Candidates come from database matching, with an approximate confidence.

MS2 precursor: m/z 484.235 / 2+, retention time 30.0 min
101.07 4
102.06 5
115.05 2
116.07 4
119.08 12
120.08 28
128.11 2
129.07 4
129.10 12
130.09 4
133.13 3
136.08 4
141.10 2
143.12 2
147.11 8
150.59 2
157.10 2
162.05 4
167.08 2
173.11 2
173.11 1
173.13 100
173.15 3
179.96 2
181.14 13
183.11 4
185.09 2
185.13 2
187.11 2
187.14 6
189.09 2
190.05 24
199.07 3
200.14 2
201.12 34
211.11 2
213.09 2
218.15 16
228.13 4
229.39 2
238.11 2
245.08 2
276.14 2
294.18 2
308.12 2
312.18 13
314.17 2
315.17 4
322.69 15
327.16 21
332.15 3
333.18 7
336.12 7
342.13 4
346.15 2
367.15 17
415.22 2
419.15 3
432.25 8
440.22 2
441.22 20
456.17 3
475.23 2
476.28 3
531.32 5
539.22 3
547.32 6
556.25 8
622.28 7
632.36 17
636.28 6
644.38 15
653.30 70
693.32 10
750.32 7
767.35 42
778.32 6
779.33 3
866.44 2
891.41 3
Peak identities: y(1) +R[+6.0201] (181.14) | y(2) +M (312.18) | y(3) +E (441.22) | y(4) +D (556.25) | y(5) +P (653.30) | y(5)^2 (327.16) | y(6) +N (767.35) | b(2) +SL (201.12) | b(3) +N (315.17) | y(4)-17 (539.22) | y(5)-17 (636.28) | y(6)-17 (750.32) | b(2)-18 (183.11) | a(2) (173.13) | parent-18^2 (475.23) | int PD-28 (185.09) | int LN-28 (200.14) | int PD (213.09) | int LN (228.13) | int DE (245.08) | int PDE (342.13) | Imm-E (102.06)
Call: SLNPDEMR[+6.0201] [0.99]
Mods: a heavy SILAC label on R8 | Share of listed intensity explained: 53% | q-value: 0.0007 | Protein match: Importin subunit alpha-5 (KPNA1, P52294) | Protein positions: 18-25 | Measured neutral mass: 966.455 Da | Residues whose order the peaks leave open: S1-L2

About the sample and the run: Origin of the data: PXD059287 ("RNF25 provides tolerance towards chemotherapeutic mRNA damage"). The sample was sourced from Homo sapiens. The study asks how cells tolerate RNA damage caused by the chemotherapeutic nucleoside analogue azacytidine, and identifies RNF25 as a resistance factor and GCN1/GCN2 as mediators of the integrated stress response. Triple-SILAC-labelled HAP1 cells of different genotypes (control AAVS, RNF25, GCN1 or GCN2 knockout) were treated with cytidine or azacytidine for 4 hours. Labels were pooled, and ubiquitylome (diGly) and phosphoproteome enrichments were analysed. Sample conditions: strain: HAP1; material: cells; dose: 5 µM; time: 4 hours; extract: diGly (ubiquitin remnant) peptide enrichment. Protein cleavage by trypsin. Data were collected with HCD fragmentation on Q Exactive Plus.